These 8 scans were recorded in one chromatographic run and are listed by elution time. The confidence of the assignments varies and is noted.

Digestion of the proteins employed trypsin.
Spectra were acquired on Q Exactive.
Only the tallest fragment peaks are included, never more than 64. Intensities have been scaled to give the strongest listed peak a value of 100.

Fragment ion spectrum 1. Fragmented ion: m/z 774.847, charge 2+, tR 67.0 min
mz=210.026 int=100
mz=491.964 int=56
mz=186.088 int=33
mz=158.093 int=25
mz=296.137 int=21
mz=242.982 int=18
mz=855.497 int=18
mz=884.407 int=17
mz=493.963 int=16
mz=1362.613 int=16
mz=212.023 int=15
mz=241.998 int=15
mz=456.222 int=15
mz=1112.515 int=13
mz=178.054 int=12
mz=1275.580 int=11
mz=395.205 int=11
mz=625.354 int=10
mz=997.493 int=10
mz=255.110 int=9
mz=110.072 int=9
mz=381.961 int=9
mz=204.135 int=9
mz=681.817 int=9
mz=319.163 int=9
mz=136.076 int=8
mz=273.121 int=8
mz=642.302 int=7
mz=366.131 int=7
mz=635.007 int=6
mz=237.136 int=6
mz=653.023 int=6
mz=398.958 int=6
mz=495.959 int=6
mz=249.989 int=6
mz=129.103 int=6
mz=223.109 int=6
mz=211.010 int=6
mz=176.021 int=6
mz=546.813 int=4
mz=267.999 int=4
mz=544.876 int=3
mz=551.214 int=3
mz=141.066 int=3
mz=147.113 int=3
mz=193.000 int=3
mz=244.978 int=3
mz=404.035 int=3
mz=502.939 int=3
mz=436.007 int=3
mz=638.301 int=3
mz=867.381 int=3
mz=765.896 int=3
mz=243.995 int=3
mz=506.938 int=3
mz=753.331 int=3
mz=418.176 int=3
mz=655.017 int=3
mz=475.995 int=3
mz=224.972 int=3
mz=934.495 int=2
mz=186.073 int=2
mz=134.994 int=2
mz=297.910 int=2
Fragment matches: 186.09 -> b2, 158.09 -> a2, 884.41 -> y7, 1362.61 -> y11, 456.22 -> y4, 1112.52 -> y9, 1275.58 -> y10, 997.49 -> y8, 255.11 -> b3-H2O, 110.07 -> Imm-H, 204.14 -> y2, 681.82 -> y11++, 319.16 -> y3, 136.08 -> Imm-Y, 273.12 -> b3, 642.30 -> y5, 366.13 -> internal SYD, 129.10 -> y1-H2O, 551.21 -> b5, 147.11 -> y1, 638.30 -> y10++, 867.38 -> y7-NH3, 753.33 -> y6-NH3, 418.18 -> b4-H2O
Candidate sequences:
- NASYDINQWHDGK picked at isotope +1 | 99%
Chemical formula: C67H94N20O23
Theoretical neutral mass: 1546.6801 Da
Bonds covered: 10 of 12
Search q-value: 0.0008

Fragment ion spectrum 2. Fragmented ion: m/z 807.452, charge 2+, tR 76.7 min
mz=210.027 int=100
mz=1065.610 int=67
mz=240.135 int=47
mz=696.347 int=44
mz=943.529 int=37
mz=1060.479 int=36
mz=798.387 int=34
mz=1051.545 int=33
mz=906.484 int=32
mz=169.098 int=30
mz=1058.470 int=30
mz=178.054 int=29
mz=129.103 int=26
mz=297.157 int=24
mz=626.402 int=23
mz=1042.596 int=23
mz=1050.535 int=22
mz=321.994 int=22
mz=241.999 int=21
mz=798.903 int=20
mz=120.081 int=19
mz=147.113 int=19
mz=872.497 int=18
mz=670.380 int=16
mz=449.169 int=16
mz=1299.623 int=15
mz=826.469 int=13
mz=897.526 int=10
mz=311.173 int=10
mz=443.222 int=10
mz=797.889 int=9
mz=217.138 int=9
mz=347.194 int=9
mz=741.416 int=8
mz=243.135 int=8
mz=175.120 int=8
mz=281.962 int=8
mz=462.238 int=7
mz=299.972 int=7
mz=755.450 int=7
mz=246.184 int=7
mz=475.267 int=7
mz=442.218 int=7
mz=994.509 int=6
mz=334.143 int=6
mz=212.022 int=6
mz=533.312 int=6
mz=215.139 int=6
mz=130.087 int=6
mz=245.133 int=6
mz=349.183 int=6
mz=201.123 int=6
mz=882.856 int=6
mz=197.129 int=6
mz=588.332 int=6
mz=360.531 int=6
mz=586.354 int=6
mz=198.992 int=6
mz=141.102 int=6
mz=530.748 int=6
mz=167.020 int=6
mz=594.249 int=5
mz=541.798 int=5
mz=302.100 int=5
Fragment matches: 943.53 -> y10, 129.10 -> y1-H2O, 1042.60 -> y11, 147.11 -> y1, 872.50 -> y9, 670.38 -> b6, 443.22 -> b4, 347.19 -> y3, 741.42 -> b7, 243.14 -> b2, 215.14 -> a2, 130.09 -> y1-NH3, 541.80 -> b11++
Candidate sequences:
- IEAEKVAAAQALAAEK picked at isotope +1 | 98%
Chemical formula: C70H121N19O24
Theoretical neutral mass: 1611.8832 Da
Bonds covered: 8 of 15

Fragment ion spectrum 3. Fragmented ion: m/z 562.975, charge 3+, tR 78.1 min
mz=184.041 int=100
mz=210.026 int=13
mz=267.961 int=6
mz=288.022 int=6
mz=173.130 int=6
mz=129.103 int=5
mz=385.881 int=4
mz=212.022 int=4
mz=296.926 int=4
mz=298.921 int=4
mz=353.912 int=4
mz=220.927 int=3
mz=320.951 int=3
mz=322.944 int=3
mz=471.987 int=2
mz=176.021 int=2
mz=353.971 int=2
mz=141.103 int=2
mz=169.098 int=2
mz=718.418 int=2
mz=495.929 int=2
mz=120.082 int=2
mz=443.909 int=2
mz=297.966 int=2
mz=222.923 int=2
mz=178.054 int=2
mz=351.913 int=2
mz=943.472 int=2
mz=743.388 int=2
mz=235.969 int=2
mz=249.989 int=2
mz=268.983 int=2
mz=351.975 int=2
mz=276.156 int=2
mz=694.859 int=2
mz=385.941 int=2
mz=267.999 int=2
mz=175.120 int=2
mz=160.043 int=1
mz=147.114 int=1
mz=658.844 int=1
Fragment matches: 173.13 -> a2, 129.10 -> y1-H2O, 943.47 -> y8, 276.16 -> y2, 147.11 -> y1, 658.84 -> y12++
Candidate sequences:
- SIPASTGKPLGWVDEK picked at isotope +2 | 55%
- anything else | 45%

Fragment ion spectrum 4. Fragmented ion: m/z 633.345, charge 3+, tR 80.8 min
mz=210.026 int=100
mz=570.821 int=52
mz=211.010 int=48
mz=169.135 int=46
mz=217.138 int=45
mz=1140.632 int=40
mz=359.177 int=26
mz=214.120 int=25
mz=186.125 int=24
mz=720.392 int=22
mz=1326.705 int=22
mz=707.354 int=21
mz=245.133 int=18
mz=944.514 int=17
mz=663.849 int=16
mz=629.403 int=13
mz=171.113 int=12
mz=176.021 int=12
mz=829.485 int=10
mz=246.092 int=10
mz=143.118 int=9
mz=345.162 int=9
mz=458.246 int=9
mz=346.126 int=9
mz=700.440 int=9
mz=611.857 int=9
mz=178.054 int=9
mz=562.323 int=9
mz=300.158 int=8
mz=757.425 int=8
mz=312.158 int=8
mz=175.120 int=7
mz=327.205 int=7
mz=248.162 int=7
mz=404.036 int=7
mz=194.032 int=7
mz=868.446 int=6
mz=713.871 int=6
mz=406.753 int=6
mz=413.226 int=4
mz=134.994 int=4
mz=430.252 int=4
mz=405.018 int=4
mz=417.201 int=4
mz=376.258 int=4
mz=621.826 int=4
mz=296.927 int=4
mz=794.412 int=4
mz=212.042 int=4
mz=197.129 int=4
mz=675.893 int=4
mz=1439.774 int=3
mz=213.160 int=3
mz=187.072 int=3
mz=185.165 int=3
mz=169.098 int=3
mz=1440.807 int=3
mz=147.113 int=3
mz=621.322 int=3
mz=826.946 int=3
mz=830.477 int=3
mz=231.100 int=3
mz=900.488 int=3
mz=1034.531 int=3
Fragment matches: 570.82 -> y11++, 217.14 -> a2, 1140.63 -> y11, 359.18 -> b3, 720.39 -> y14++, 1326.71 -> y13, 245.13 -> b2, 944.51 -> y9, 663.85 -> y13++, 629.40 -> y6, 829.49 -> y8, 345.16 -> internal MNV, 458.25 -> b4, 700.44 -> y7, 300.16 -> internal IGE, 312.16 -> internal PVD, 327.21 -> internal NVI, 248.16 -> y2, 430.25 -> a4, 376.26 -> y3, 1439.77 -> y14, 147.11 -> y1, 826.95 -> y16++
Candidate sequences:
- IMNVIGEPVDEAGPVKTK picked at isotope +1 | 99%
Chemical formula: C83H141N21O27S
Theoretical neutral mass: 1896.0026 Da
Bonds covered: 12 of 17
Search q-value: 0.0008

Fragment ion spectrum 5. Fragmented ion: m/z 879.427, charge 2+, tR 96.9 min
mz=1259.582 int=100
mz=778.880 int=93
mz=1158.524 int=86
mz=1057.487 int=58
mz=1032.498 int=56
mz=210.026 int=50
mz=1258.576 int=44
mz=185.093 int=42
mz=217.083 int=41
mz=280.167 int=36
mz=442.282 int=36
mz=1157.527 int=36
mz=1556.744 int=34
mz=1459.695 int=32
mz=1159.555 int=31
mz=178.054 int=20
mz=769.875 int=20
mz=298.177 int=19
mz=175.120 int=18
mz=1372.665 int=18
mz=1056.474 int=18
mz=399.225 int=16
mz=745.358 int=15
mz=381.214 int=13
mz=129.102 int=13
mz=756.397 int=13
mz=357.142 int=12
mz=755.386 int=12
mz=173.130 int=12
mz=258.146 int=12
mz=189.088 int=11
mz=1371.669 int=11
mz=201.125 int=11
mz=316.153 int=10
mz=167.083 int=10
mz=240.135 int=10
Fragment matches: 1259.58 -> y11 M+1, 1158.52 -> y10 M+1, 1258.58 -> y11, 280.17 -> b3-H2O, 1157.53 -> y10, 1159.56 -> b12, 298.18 -> b3, 175.12 -> y1, 1372.67 -> y12 M+1, 1056.47 -> y9, 399.23 -> internal TPSL, 755.39 -> y6, 173.13 -> a2, 1371.67 -> y12, 201.13 -> b2
Candidate sequences:
- VTPSLTTGDEASFFQR picked at isotope +2 | 90%
Chemical formula: C77H118N20O27
Theoretical neutral mass: 1754.8475 Da
Bonds covered: 9 of 15
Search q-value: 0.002

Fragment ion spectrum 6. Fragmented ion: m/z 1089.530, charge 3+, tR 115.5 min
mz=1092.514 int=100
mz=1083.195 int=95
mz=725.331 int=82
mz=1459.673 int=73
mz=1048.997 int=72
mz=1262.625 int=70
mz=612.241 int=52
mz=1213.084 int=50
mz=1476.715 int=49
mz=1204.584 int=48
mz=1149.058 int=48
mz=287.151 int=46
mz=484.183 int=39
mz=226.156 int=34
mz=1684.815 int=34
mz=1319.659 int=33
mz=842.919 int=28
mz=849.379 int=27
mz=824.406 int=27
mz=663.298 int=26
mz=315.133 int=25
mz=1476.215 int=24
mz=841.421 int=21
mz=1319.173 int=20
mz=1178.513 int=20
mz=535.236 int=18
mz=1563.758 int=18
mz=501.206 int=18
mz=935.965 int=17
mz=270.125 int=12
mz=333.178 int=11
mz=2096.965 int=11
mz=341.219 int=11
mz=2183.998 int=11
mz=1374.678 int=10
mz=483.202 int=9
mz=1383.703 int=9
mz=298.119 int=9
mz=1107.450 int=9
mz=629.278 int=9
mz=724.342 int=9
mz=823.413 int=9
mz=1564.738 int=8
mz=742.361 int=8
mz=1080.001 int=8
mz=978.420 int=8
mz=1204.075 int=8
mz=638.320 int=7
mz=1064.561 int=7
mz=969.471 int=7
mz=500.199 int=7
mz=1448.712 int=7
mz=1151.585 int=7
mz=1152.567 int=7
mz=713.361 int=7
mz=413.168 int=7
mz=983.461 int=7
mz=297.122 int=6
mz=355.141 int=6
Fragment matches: 1092.51 -> y21++, 1083.20 -> precursor-H2O+++, 725.33 -> b6-NH3, 1459.67 -> y14, 1049.00 -> y20++, 1262.63 -> y24++, 612.24 -> b5-NH3, 1213.08 -> y23++, 1476.72 -> y28++ M+1, 1204.58 -> y23-NH3++, 1149.06 -> y22++, 287.15 -> a2, 484.18 -> b4-NH3, 226.16 -> internal PK, 1684.82 -> y16, 842.92 -> y16++, 849.38 -> y8, 824.41 -> b7-NH3, 663.30 -> y7, 315.13 -> internal GEQ, 1476.22 -> y28++, 841.42 -> b7, 1319.17 -> y25++, 1178.51 -> y11, 535.24 -> y5, 1563.76 -> b14-H2O, 501.21 -> b4, 333.18 -> y3, 2096.97 -> y20, 341.22 -> internal QLV, 2184.00 -> y21, 1374.68 -> y26-NH3++, 483.20 -> b4-H2O, 298.12 -> b2-NH3, 1107.45 -> y10, 629.28 -> b5, 724.34 -> b6-H2O, 823.41 -> b7-H2O, 1564.74 -> b14-NH3, 742.36 -> b6, 978.42 -> y9, 1204.08 -> y23-H2O++, 638.32 -> internal PEGEPK, 1064.56 -> b9-H2O, 969.47 -> b8, 1151.59 -> b10-H2O, 1152.57 -> b10-NH3, 413.17 -> internal PEGE, 297.12 -> internal GEQ-H2O, 355.14 -> b3-NH3
Candidate sequences:
- QWGEQLVQISPEGEPKPALAEEWGASDDAK picked at isotope +1 | 99%
Chemical formula: C144H217N37O50
Theoretical neutral mass: 3264.5575 Da
Bonds covered: 17 of 29
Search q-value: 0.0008

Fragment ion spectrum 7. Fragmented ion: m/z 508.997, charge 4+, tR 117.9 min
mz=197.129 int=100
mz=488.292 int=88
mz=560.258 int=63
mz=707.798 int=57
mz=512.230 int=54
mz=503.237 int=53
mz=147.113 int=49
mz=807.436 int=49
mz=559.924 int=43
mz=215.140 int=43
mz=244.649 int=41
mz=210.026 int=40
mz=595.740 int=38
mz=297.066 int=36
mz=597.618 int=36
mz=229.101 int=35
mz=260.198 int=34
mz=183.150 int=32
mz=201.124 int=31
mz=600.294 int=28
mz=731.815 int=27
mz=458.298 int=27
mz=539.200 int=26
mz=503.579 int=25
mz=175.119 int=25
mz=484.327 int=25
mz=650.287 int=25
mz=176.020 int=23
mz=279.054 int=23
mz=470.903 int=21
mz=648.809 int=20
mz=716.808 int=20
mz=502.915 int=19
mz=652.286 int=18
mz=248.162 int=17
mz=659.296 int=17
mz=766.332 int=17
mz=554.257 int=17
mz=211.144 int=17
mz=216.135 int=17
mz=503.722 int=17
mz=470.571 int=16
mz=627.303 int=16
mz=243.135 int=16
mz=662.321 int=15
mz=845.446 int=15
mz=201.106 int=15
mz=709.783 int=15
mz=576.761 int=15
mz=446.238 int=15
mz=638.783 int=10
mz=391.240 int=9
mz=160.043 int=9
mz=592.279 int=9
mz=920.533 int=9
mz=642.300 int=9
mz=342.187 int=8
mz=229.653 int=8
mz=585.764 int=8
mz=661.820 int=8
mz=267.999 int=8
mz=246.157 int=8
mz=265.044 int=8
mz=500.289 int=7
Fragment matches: 488.29 -> y4, 560.26 -> y14+++ M+1, 707.80 -> b12-H2O++, 512.23 -> y9++, 147.11 -> y1, 559.92 -> y14+++, 215.14 -> a2, 244.65 -> y4++, 597.62 -> y15+++, 260.20 -> y2, 731.82 -> y12++, 650.29 -> y11++, 716.81 -> b12++, 659.30 -> b11++, 503.72 -> y9-NH3++, 243.14 -> b2, 845.45 -> b7-H2O, 576.76 -> y10-H2O++, 391.24 -> y3, 342.19 -> internal IPM, 585.76 -> y10++
Candidate sequences:
- ELLSKYEFPGDDIPMIK with a calcium ion in place of two protons (+37.947 Da) (unlocalised) | 90%

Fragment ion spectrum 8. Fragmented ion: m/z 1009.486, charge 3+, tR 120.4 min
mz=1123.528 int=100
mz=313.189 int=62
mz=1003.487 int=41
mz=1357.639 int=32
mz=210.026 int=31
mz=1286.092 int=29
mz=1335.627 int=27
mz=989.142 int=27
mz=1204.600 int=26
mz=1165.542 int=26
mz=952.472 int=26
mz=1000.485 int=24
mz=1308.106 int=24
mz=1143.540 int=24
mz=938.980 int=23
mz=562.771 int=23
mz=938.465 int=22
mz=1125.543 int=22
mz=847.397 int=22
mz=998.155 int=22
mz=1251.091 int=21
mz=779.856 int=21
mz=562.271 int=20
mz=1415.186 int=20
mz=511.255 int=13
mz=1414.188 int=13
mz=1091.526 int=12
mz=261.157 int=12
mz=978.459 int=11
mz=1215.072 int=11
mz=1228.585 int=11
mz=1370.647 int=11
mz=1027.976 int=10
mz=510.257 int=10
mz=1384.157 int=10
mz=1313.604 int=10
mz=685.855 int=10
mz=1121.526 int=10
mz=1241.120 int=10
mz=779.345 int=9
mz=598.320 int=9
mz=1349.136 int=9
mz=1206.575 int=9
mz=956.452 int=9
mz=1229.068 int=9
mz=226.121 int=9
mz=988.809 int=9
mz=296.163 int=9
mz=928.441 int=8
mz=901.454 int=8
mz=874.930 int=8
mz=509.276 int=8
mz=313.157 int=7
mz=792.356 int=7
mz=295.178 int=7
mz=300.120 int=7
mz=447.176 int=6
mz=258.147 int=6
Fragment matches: nothing assigned
Candidate sequences: none found